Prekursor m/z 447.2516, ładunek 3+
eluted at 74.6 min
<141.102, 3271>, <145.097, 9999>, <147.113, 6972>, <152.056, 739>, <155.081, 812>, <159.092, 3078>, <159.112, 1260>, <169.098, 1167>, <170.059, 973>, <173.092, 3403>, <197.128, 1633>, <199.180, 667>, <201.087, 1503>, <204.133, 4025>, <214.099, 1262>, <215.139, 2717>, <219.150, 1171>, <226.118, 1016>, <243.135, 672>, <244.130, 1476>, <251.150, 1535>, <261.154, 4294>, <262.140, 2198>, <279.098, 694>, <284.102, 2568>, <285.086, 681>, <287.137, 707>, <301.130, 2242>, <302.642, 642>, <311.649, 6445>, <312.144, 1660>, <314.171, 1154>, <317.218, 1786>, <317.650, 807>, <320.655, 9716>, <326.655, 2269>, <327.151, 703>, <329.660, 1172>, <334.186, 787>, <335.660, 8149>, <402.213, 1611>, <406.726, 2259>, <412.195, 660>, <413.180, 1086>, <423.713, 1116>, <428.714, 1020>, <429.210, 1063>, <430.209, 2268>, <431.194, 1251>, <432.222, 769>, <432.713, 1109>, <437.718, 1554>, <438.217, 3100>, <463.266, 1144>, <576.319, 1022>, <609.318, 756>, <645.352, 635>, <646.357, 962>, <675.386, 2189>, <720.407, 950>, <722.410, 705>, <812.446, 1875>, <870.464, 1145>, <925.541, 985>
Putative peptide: TAEILHVQMLGK
Estimated confidence: very high, 99%
Calculated mass: 1338.7330 Da; Mass error: +0.0 ppm; Bonds covered: 8 of 11; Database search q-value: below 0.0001; Protein: DNA-binding transcriptional regulator of phosphonate uptake and biodegradation (phnF, Q1LQC3); Species: Cupriavidus metallidurans; Stretches of unproven order: T1-A2, E3-I4, Q8-M9
Peak labels:
145.097 a2
147.113 y1
155.081 b2-H2O
159.112 y3++
173.092 b2
204.133 y2
314.171 internal AEI
317.218 y3
406.726 y7++
430.209 internal QMLG
463.266 y8++
576.319 y5
675.386 y6
812.446 y7

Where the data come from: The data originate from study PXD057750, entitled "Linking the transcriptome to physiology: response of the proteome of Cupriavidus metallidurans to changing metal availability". organism=Cupriavidus metallidurans CH34. Experimental condition: medium: Tris-buffered mineral salt medium with sodium gluconate. Digestion enzyme: trypsin. MS2 spectra: HCD, acquired on Orbitrap Exploris 480.